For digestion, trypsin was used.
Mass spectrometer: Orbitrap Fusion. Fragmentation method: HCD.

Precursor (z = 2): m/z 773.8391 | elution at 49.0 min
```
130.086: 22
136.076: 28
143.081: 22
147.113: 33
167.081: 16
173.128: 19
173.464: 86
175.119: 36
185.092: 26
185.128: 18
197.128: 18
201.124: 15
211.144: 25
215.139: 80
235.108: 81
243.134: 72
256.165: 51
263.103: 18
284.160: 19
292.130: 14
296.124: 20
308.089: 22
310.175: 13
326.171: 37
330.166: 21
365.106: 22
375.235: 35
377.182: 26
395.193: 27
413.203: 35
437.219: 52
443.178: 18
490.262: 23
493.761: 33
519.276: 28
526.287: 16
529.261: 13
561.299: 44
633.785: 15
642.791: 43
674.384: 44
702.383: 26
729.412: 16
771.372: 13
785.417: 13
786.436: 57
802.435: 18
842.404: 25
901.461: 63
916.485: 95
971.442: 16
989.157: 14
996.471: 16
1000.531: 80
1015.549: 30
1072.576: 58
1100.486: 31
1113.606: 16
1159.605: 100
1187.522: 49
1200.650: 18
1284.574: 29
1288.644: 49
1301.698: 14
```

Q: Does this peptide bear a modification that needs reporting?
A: None to report.

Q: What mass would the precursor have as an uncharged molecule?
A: 1545.664 Da, calculated as (m/z − 1.00728) × 2.

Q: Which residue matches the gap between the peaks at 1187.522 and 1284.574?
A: It works out to 97.052, which fits proline (P) (residue mass 97.053).

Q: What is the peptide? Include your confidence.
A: DFPSEEAQFDAYK
Assignment confidence: near certain, 99%

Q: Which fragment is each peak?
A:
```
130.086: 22 [y1-NH3+]
136.076: 28 [Imm-Y]
143.081: 22 [none]
147.113: 33 [y1+]
167.081: 16 [none]
173.128: 19 [none]
173.464: 86 [none]
175.119: 36 [none]
185.092: 26 [none]
185.128: 18 [none]
197.128: 18 [none]
201.124: 15 [none]
211.144: 25 [none]
215.139: 80 [none]
235.108: 81 [a2+]
243.134: 72 [none]
256.165: 51 [none]
263.103: 18 [b2+]
284.160: 19 [none]
292.130: 14 [none]
296.124: 20 [none]
308.089: 22 [none]
310.175: 13 [y2+]
326.171: 37 [none]
330.166: 21 [none]
365.106: 22 [none]
375.235: 35 [none]
377.182: 26 [y6-H2O++]
395.193: 27 [none]
413.203: 35 [none]
437.219: 52 [none]
443.178: 18 [PSEE internal]
490.262: 23 [none]
493.761: 33 [none]
519.276: 28 [none]
526.287: 16 [none]
529.261: 13 [none]
561.299: 44 [none]
633.785: 15 [y11-H2O++]
642.791: 43 [y11++]
674.384: 44 [none]
702.383: 26 [none]
729.412: 16 [none]
771.372: 13 [y6+]
785.417: 13 [none]
786.436: 57 [none]
802.435: 18 [none]
842.404: 25 [y7+]
901.461: 63 [none]
916.485: 95 [none]
971.442: 16 [y8+]
989.157: 14 [none]
996.471: 16 [none]
1000.531: 80 [none]
1015.549: 30 [none]
1072.576: 58 [none]
1100.486: 31 [y9+]
1113.606: 16 [none]
1159.605: 100 [none]
1187.522: 49 [y10+]
1200.650: 18 [none]
1284.574: 29 [y11+]
1288.644: 49 [none]
1301.698: 14 [none]
```
Further peaks fit a co-eluting peptide: AALESGVNQLADTVR, charge 2, m/z 772.41; its peaks: b2+ 143.081, y1+ 175.119, b3+ 256.165, y3+ 375.235, y4+ 490.262, b6+ 529.261, y5+ 561.299, y6+ 674.384, y8+ 916.485, y9+ 1015.549, y10+ 1072.576, y11+ 1159.605, y12+ 1288.644